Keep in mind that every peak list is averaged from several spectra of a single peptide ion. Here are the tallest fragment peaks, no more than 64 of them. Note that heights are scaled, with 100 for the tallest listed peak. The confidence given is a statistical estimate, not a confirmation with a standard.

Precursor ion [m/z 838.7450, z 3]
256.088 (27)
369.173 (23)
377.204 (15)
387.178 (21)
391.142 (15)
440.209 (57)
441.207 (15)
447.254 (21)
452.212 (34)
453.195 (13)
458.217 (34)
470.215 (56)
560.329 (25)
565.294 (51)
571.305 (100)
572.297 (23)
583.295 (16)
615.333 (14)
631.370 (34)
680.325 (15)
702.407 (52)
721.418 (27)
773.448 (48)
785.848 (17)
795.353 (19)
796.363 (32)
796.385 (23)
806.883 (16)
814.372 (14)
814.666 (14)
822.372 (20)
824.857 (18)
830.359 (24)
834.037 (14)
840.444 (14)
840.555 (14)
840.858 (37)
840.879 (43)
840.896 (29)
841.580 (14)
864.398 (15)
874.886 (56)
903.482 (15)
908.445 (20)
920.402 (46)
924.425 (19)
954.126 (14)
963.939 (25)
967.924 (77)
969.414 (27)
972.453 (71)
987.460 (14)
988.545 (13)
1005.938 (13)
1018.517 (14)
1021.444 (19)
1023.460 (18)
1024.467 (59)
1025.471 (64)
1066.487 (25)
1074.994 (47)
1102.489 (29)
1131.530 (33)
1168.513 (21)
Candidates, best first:
#1 DAISALPVATVDDDNDEAAALAAASK - 90%
Modified residues: none
Molecular formula: C105H172N28O43
Bonds covered: 9 of 25
Order taken from the database: D1-S4, P7-D14, N15-E17, A22-K26
Marked peaks: y5 447.254, y6 560.329, y7 631.370, y8 702.407, y9 773.448, y12 1131.530, y20^2 972.453, b4 387.178, b5 458.217, b6 571.305, y17-NH3^2 830.359, y20-NH3^2 963.939, b4-H2O 369.173, b5-H2O 440.209, internal-PVATVD 583.295, b5-H2O 13C 441.207

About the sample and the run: Species of origin: Zea mays. The fragments were produced by CID.